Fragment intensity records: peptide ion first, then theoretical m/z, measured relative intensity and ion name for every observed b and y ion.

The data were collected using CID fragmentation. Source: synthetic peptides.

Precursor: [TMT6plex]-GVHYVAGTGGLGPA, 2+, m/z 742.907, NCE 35
BEGIN PEAKS
(244.129 5) "y3",
(287.192 1) "b1",
(357.213 2) "y4",
(386.260 4) "b2",
(414.235 2) "y5",
(457.258 5) "b7(2+)",
(471.256 4) "y6",
(507.782 1) "b8(2+)",
(523.319 8) "b3",
(536.293 7) "b9(2+)",
(564.804 100) "b10(2+)",
(572.304 3) "y7",
(599.814 1) "y13(2+)",
(621.346 55) "b11(2+)",
(629.325 9) "y8",
(686.382 10) "b4",
(700.362 15) "y9",
(785.451 18) "b5",
(799.431 3) "y10",
(856.488 16) "b6",
(913.509 5) "b7",
(962.494 2) "y11",
(1014.557 5) "b8",
(1071.578 3) "b9",
(1128.600 3) "b10",
(1241.684 3) "b11",
(1298.705 4) "b12"
END PEAKS

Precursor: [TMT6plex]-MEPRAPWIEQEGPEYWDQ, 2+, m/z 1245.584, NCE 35
BEGIN PEAKS
(490.253 10) "b2",
(611.246 1) "y4",
(670.355 2) "b9(2+)",
(734.384 2) "b10(2+)",
(743.407 2) "b4",
(798.906 6) "b11(2+)",
(814.444 3) "b5",
(827.416 3) "b12(2+)",
(837.341 1) "y6",
(875.943 3) "b13(2+)",
(894.363 4) "y7",
(940.464 21) "b14(2+)",
(1021.996 15) "b15(2+)",
(1023.405 2) "y8",
(1097.576 4) "b7",
(1115.035 15) "b16(2+)",
(1151.464 2) "y9",
(1172.549 100) "b17(2+)",
(1210.660 6) "b8",
(1339.703 11) "b9",
(1467.762 4) "b10",
(1579.670 1) "y12",
(1596.804 14) "b11",
(1653.826 4) "b12",
(1676.723 1) "y13",
(1879.921 2) "b14"
END PEAKS